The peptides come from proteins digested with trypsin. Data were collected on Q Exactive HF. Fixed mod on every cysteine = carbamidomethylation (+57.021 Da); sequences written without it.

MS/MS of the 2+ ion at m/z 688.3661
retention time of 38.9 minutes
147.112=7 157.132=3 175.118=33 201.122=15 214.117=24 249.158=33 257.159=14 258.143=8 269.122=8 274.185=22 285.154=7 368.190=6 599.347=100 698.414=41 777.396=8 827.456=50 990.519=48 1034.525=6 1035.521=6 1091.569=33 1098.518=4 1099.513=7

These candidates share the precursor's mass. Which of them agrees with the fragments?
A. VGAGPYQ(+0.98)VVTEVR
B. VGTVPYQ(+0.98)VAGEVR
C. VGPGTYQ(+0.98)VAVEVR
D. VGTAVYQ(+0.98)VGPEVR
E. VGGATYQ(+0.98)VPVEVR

Which one? E, VGGATYQ(+0.98)VPVEVR.

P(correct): 99%
Marked peaks:
m/z 175.118: y1
m/z 214.117: b3
m/z 257.159: y2-NH3
m/z 274.185: y2
m/z 285.154: b4
m/z 368.190: b5-H2O
m/z 599.347: y5
m/z 698.414: y6
m/z 827.456: y7
m/z 990.519: y8
m/z 1091.569: y9